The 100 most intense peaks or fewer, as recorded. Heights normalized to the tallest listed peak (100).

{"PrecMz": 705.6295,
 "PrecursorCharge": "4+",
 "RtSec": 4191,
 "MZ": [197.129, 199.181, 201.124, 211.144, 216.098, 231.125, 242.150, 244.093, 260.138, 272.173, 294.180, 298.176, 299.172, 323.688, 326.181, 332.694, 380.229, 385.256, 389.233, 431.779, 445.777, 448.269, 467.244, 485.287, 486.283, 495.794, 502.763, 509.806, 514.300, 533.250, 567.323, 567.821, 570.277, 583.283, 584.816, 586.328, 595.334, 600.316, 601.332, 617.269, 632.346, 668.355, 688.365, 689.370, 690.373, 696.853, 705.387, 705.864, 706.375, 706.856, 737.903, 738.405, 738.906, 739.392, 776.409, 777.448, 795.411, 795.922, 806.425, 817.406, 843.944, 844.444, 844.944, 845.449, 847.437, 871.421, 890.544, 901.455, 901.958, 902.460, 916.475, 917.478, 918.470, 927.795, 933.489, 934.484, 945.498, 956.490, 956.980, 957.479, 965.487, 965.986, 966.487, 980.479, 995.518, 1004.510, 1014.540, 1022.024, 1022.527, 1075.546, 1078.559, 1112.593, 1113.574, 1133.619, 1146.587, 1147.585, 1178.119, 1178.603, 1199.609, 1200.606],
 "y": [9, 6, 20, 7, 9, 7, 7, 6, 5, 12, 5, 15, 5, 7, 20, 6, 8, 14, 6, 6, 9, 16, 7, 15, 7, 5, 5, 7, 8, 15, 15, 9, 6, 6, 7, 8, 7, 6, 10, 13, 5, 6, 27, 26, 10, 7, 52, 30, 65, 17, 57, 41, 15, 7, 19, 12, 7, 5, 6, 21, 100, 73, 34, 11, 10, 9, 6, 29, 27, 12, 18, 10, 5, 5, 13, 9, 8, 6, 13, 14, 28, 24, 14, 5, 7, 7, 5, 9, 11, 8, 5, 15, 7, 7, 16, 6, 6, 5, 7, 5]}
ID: TVKHPTLLQDPDLRQFLESSELPR, firm, 99%
Molecular formula: C125H203N35O39; Monoisotopic mass: 2818.4977 Da; Precursor mass error: -3.1 ppm; Cleavages seen: 15 of 23; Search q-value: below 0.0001; Source protein: Sorting nexin-2 (SNX2, O60749); Residues: 246-269; Protein's organism: Homo sapiens; Order not fixed by the main ion series: T1-V2, K3-T6, L13-F16, P23-R24
Fragment matches: b2 at 201.124; int LP at 211.144; int QD-CO at 216.098; int LQ at 242.150; int QD at 244.093; y2 at 272.173; b6-H2O^2+ at 323.688; b6^2+ at 332.694; b7-H2O^2+ at 380.229; y3 at 385.256; b7^2+ at 389.233; b8^2+ at 445.777; b4-H2O at 448.269; b9^2+ at 509.806; y4 at 514.300; b10^2+ at 567.323; b10^2+ iso1 at 567.821; y5 at 601.332; y6 at 688.365; y12^2+ at 737.903; y12^2+ iso1 at 738.405; y12^2+ iso2 at 738.906; b7 at 777.448; y13^2+ at 795.411; y7 at 817.406; y14^2+ at 843.944; y14^2+ iso1 at 844.444; y14^2+ iso2 at 844.944; y14^2+ iso3 at 845.449; b8 at 890.544; y15^2+ at 901.455; y15^2+ iso1 at 901.958; y15^2+ iso2 at 902.460; b16^2+ at 945.498; y16-H2O^2+ at 956.490; y16-NH3^2+ at 956.980; y16-NH3^2+ iso1 at 957.479; y16^2+ at 965.487; y16^2+ iso1 at 965.986; y16^2+ iso2 at 966.487; y17^2+ at 1022.024; y17^2+ iso1 at 1022.527; y18^2+ at 1078.559; b10 at 1133.619

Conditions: Taxonomy: Homo sapiens. Experimental condition: strain: HEK293; material: cell lysate; extract: GFP-Trap affinity pull-down. The digesting enzyme was trypsin. The spectra come from Q Exactive HF-X, and fragmentation was by HCD.